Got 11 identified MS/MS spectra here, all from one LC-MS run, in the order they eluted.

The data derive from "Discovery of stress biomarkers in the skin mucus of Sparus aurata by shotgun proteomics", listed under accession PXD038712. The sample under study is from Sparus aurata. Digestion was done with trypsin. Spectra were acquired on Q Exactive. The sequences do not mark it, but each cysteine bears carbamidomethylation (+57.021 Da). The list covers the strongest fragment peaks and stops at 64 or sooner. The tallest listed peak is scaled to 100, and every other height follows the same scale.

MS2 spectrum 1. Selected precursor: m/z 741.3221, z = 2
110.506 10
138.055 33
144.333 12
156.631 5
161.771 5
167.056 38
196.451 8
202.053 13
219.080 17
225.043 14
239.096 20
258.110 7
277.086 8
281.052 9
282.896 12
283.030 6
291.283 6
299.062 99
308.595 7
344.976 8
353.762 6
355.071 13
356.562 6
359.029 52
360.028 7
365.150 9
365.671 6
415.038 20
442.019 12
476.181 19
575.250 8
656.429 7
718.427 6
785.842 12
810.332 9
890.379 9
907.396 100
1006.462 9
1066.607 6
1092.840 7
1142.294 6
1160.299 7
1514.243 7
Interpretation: AM(+15.99)EQVPQCSSNSK (confidence 90%)
Peak annotations:
m/z 219.080: b(2)
m/z 476.181: b(4)
m/z 575.250: b(5)
m/z 907.396: y(8)
m/z 1006.462: y(9)

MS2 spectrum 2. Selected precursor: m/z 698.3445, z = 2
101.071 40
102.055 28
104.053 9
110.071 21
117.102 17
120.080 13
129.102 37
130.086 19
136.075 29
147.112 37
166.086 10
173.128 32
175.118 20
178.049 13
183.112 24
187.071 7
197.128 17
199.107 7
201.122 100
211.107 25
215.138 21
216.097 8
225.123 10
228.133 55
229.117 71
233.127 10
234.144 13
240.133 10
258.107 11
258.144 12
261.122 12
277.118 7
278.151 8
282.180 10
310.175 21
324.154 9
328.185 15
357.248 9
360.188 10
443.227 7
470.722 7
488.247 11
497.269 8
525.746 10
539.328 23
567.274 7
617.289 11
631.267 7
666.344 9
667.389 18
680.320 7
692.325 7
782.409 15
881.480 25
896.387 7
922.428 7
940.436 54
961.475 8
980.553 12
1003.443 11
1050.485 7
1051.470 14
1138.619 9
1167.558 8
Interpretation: TKPEPPEETDPR (confidence 90%)
Peak annotations:
m/z 102.055: immonium E
m/z 175.118: y(1)
m/z 310.175: b(3)-NH3
m/z 470.722: y(8)(2+)
m/z 488.247: y(4)
m/z 617.289: y(5)
m/z 922.428: y(8)-H2O
m/z 940.436: y(8)
m/z 1051.470: y(9)-H2O
Likely interfering peptide: GSLGTVVDQPAPVR, charge 2, m/z 698.38; its peaks: b(3) 258.144, y(5) 539.328, y(6) 667.389, y(7) 782.409, y(8) 881.480, y(9) 980.553, y(11) 1138.619

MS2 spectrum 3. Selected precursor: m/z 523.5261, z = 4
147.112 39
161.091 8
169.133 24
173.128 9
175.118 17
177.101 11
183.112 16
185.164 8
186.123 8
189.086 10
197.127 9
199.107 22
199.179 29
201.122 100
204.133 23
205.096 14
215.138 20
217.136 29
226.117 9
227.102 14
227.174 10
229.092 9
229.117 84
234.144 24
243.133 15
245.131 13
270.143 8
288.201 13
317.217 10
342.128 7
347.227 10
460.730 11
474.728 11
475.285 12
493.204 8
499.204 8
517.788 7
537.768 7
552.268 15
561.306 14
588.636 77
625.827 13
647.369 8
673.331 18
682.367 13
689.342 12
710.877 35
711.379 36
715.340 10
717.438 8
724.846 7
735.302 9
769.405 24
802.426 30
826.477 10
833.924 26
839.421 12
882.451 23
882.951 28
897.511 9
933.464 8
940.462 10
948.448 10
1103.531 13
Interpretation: VEVPEDELRAHVQNGTLGK (confidence 99%)
Peak annotations:
m/z 147.112: y(1)
m/z 186.123: y(2)-H2O
m/z 201.122: a(2)
m/z 204.133: y(2)
m/z 229.117: b(2)
m/z 317.217: y(3)
m/z 342.128: internal-PED
m/z 475.285: y(5)
m/z 588.636: y(16)(3+)
m/z 647.369: y(12)(2+)
m/z 769.405: y(14)(2+)
m/z 833.924: y(15)(2+)
m/z 882.451: y(16)(2+)
m/z 882.951: y(16)(2+) 13C

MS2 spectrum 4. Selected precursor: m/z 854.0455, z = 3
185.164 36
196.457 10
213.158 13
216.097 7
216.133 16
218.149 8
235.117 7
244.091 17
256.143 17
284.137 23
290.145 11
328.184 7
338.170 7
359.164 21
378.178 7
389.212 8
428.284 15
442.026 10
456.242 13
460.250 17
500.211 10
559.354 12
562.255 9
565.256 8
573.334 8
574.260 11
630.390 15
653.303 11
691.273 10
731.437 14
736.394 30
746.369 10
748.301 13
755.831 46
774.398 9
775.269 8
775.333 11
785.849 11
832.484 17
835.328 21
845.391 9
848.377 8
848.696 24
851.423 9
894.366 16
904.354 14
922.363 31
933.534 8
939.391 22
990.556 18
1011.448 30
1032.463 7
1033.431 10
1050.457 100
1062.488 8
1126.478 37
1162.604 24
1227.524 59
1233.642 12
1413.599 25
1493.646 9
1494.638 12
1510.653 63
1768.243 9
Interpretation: RSDCTAGSSKPWTDCDYLAVDR (confidence 99%)
Peak annotations:
m/z 216.097: internal-AGS
m/z 216.133: internal-SK
m/z 256.143: internal-PW-CO
m/z 284.137: internal-PW
m/z 290.145: y(2)
m/z 359.164: b(3)
m/z 389.212: y(3)
m/z 460.250: y(4)
m/z 500.211: internal-PWTD
m/z 565.256: b(11)-H2O(2+)
m/z 573.334: y(5)
m/z 574.260: b(11)(2+)
m/z 691.273: b(6)
m/z 736.394: y(6)
m/z 748.301: b(7)
m/z 755.831: y(12)(2+)
m/z 775.269: internal-PWTDCD
m/z 775.333: b(14)(2+)
m/z 835.328: b(8)
m/z 851.423: y(7)
m/z 894.366: a(9)
m/z 904.354: b(9)-H2O
m/z 922.363: b(9)
m/z 1011.448: y(8)
m/z 1033.431: b(10)-NH3
m/z 1050.457: b(10)
m/z 1126.478: y(9)
m/z 1227.524: y(10)
m/z 1413.599: y(11)
m/z 1510.653: y(12)

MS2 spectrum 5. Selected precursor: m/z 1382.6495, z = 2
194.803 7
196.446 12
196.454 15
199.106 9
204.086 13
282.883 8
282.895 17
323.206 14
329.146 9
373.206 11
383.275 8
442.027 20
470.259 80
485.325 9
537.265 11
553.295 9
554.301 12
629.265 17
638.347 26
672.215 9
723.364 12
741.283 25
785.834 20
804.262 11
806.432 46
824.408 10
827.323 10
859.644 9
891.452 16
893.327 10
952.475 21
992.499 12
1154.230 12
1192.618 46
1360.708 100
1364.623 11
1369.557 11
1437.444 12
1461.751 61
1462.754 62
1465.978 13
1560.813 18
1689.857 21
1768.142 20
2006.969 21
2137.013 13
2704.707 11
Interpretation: AQENWESTEEVTPAPTSTPAPAPPKE (confidence 90%)
Peak annotations:
m/z 199.106: internal-TP
m/z 323.206: internal-PPK
m/z 329.146: b(3)
m/z 373.206: y(3)
m/z 470.259: y(4)
m/z 629.265: b(5)
m/z 638.347: y(6)
m/z 741.283: b(6)-NH3
m/z 806.432: y(8)
m/z 827.323: b(7)-H2O
m/z 1192.618: y(12)
m/z 1360.708: y(14)
m/z 1461.751: y(15)
m/z 1462.754: y(15) 13C
m/z 1560.813: y(16)
m/z 1689.857: y(17)
m/z 2006.969: y(20)

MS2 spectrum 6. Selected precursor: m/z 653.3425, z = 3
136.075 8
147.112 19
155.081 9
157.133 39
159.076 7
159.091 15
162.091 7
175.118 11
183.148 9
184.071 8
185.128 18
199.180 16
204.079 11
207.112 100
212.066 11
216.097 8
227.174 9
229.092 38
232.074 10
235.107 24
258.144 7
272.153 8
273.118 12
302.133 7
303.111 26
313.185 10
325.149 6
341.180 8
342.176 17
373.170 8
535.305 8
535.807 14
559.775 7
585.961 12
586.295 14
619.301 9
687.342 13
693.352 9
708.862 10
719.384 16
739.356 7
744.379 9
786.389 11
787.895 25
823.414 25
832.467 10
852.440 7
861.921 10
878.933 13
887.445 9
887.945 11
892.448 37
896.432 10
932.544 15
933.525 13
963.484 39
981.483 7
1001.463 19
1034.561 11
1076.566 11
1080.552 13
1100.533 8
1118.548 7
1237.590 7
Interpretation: ALQASALNAWRGELSNEK (confidence 90%)
Peak annotations:
m/z 147.112: y(1)
m/z 157.133: a(2)
m/z 159.091: immonium W
m/z 185.128: b(2)
m/z 258.144: y(2)-H2O
m/z 313.185: b(3)
m/z 373.170: y(3)-NH3
m/z 559.775: y(9)(2+)
m/z 586.295: y(10)-H2O(2+)
m/z 708.862: y(12)(2+)
m/z 744.379: y(13)(2+)
m/z 787.895: y(14)(2+)
m/z 823.414: y(15)(2+)
m/z 878.933: y(16)-NH3(2+)
m/z 887.445: y(16)(2+)
m/z 887.945: y(16)(2+) 13C
m/z 1100.533: y(9)-H2O
m/z 1118.548: y(9)
Likely interfering peptide: NNLAGAEELFAR, charge 2, m/z 652.83; its peaks: y(1) 175.118, b(2) 229.092, b(3) 342.176, y(8) 892.448, y(9) 963.484, y(10) 1076.566

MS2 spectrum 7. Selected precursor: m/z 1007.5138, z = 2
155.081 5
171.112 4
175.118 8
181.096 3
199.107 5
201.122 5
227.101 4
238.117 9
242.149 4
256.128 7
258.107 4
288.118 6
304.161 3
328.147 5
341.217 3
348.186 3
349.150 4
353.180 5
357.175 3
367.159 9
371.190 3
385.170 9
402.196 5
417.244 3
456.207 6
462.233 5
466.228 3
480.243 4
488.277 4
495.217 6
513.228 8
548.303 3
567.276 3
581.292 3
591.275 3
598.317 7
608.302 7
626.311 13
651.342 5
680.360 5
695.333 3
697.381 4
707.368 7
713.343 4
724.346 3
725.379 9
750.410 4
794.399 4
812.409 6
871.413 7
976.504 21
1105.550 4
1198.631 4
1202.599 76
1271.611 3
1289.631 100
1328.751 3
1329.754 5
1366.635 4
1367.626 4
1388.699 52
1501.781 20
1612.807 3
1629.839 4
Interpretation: GPTEQLVSPEPEVYAIER (confidence 99%)
Peak annotations:
m/z 155.081: b(2)
m/z 171.112: internal-PT-CO
m/z 175.118: y(1)
m/z 181.096: internal-PT-H2O
m/z 199.107: internal-PT
m/z 227.101: internal-PE
m/z 238.117: b(3)-H2O
m/z 242.149: internal-QL
m/z 256.128: b(3)
m/z 258.107: internal-EQ
m/z 304.161: y(2)
m/z 328.147: internal-PTE
m/z 341.217: internal-QLV
m/z 353.180: internal-EQL-H2O
m/z 357.175: a(4)
m/z 367.159: b(4)-H2O
m/z 371.190: internal-EQL
m/z 385.170: b(4)
m/z 417.244: y(3)
m/z 456.207: internal-PTEQ
m/z 488.277: y(4)
m/z 495.217: b(5)-H2O
m/z 513.228: b(5)
m/z 598.317: a(6)
m/z 608.302: b(6)-H2O
m/z 626.311: b(6)
m/z 651.342: y(5)
m/z 697.381: a(7)
m/z 707.368: b(7)-H2O
m/z 725.379: b(7)
m/z 750.410: y(6)
m/z 794.399: b(8)-H2O
m/z 812.409: b(8)
m/z 976.504: y(8)
m/z 1105.550: y(9)
m/z 1202.599: y(10)
m/z 1271.611: y(11)-H2O
m/z 1289.631: y(11)
m/z 1388.699: y(12)
m/z 1501.781: y(13)
m/z 1612.807: y(14)-NH3
m/z 1629.839: y(14)

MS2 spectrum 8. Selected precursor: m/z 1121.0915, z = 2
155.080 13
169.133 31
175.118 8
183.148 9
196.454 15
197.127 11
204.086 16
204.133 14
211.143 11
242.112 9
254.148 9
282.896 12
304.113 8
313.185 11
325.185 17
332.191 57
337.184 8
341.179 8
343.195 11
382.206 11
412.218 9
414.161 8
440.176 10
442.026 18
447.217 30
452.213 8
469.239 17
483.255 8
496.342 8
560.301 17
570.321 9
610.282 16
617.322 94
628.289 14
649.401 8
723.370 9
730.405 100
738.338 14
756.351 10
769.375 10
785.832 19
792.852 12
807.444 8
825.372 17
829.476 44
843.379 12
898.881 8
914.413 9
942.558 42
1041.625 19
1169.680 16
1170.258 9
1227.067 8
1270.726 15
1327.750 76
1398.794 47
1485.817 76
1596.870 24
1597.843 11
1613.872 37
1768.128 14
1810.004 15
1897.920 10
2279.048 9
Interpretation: ASESGPVQSAGTQVLVLGLDGAGK (confidence 99%)
Peak annotations:
m/z 155.080: internal-GP
m/z 169.133: internal-PV-CO
m/z 197.127: internal-PV
m/z 204.133: y(2)
m/z 242.112: internal-SGP
m/z 254.148: internal-GPV
m/z 304.113: internal-SES
m/z 325.185: internal-PVQ
m/z 332.191: y(4)
m/z 341.179: internal-SGPV
m/z 382.206: internal-GPVQ
m/z 412.218: internal-PVQS
m/z 414.161: b(5)-H2O
m/z 447.217: y(5)
m/z 483.255: internal-PVQSA
m/z 560.301: y(6)
m/z 610.282: b(7)-H2O
m/z 617.322: y(7)
m/z 628.289: b(7)
m/z 730.405: y(8)
m/z 738.338: b(8)-H2O
m/z 756.351: b(8)
m/z 807.444: y(17)(2+)
m/z 825.372: b(9)-H2O
m/z 829.476: y(9)
m/z 843.379: b(9)
m/z 914.413: b(10)
m/z 942.558: y(10)
m/z 1041.625: y(11)
m/z 1169.680: y(12)
m/z 1270.726: y(13)
m/z 1327.750: y(14)
m/z 1398.794: y(15)
m/z 1485.817: y(16)
m/z 1613.872: y(17)
m/z 1810.004: y(19)

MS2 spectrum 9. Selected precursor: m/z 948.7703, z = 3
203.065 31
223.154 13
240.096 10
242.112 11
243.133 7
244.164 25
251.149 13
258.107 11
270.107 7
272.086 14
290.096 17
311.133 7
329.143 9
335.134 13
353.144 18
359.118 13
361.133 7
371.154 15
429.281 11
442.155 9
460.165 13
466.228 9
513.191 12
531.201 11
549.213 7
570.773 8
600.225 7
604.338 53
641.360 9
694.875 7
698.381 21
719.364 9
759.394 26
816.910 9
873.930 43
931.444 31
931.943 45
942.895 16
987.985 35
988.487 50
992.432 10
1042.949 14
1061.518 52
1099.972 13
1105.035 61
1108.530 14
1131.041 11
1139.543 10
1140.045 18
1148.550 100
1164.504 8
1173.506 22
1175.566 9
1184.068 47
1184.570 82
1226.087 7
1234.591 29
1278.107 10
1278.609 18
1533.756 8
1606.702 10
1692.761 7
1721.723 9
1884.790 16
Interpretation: SDSSTASSFLDNDELERTGIDLGTTGR (confidence 90%)
Peak annotations:
m/z 203.065: b(2)
m/z 243.133: internal-EL
m/z 272.086: b(3)-H2O
m/z 290.096: b(3)
m/z 359.118: b(4)-H2O
m/z 460.165: b(5)-H2O
m/z 531.201: b(6)-H2O
m/z 549.213: b(6)
m/z 604.338: y(6)
m/z 694.875: y(13)(2+)
m/z 719.364: y(7)
m/z 759.394: y(14)(2+)
m/z 816.910: y(15)(2+)
m/z 873.930: y(16)(2+)
m/z 931.444: y(17)(2+)
m/z 931.943: y(17)(2+) 13C
m/z 987.985: y(18)(2+)
m/z 988.487: y(18)(2+) 13C
m/z 1061.518: y(19)(2+)
m/z 1105.035: y(20)(2+)
m/z 1139.543: y(21)-H2O(2+)
m/z 1140.045: y(21)-NH3(2+)
m/z 1148.550: y(21)(2+)
m/z 1184.068: y(22)(2+)
m/z 1184.570: y(22)(2+) 13C
m/z 1226.087: y(23)-NH3(2+)
m/z 1234.591: y(23)(2+)
m/z 1278.107: y(24)(2+)
m/z 1278.609: y(24)(2+) 13C

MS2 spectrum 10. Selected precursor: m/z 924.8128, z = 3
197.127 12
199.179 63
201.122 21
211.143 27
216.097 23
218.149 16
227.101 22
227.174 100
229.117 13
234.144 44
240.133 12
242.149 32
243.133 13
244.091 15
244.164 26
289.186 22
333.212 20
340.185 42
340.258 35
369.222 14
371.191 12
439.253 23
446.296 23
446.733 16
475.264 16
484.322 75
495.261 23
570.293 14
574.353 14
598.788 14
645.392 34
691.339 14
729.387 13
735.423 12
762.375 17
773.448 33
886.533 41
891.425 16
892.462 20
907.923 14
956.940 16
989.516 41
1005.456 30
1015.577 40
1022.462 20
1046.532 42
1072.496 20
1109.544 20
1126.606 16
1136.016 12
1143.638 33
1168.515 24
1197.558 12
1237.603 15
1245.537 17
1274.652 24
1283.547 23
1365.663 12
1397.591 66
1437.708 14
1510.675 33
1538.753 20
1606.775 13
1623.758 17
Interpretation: QKETPEELTSASSQLQELQAQLVSK (confidence 90%)
Peak annotations:
m/z 234.144: y(2)
m/z 240.133: b(2)-NH3
m/z 333.212: y(3)
m/z 371.191: internal-LQE
m/z 446.296: y(4)
m/z 574.353: y(5)
m/z 598.788: b(11)-H2O(2+)
m/z 645.392: y(6)
m/z 773.448: y(7)
m/z 886.533: y(8)
m/z 1015.577: y(9)
m/z 1126.606: y(10)-NH3
m/z 1143.638: y(10)
m/z 1197.558: b(11)-NH3
Likely interfering peptide: LIILNDYDQASEWAAK, charge 2, m/z 925.47; its peaks: y(2) 218.149, b(2) 227.174, y(3) 289.186, b(3) 340.258, y(4) 475.264, y(6) 691.339, y(7) 762.375, y(9) 1005.456, y(10) 1168.515, y(11) 1283.547, y(12) 1397.591, y(13) 1510.675, y(14) 1623.758

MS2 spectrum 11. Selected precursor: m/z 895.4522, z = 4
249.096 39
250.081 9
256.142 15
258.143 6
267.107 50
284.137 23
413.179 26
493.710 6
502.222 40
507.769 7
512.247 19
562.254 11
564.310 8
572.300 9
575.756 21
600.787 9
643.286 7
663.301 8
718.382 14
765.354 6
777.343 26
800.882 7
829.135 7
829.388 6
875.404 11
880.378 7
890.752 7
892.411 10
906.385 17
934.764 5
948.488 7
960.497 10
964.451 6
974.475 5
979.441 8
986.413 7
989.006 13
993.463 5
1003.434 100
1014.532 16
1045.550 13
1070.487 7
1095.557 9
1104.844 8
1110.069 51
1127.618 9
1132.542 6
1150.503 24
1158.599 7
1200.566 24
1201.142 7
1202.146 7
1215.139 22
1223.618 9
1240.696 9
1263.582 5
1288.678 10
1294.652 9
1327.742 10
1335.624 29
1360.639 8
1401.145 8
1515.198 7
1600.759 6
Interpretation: GIYLRDPAQILSPSDHGVGIEPIFPENTGNSER (confidence 99%)
Peak annotations:
m/z 493.710: y(9)-NH3(2+)
m/z 502.222: y(9)(2+)
m/z 507.769: b(9)(2+)
m/z 562.254: y(5)
m/z 564.310: b(10)(2+)
m/z 575.756: y(10)(2+)
m/z 663.301: y(6)
m/z 718.382: b(6)
m/z 777.343: y(7)
m/z 906.385: y(8)
m/z 960.497: b(18)(2+)
m/z 986.413: y(9)-NH3
m/z 989.006: b(19)(2+)
m/z 1003.434: y(9)
m/z 1014.532: b(9)
m/z 1045.550: b(20)(2+)
m/z 1110.069: b(21)(2+)
m/z 1127.618: b(10)
m/z 1150.503: y(10)
m/z 1158.599: b(22)(2+)
m/z 1215.139: b(23)(2+)
m/z 1240.696: b(11)
m/z 1263.582: y(11)
m/z 1288.678: b(24)(2+)
m/z 1360.639: y(12)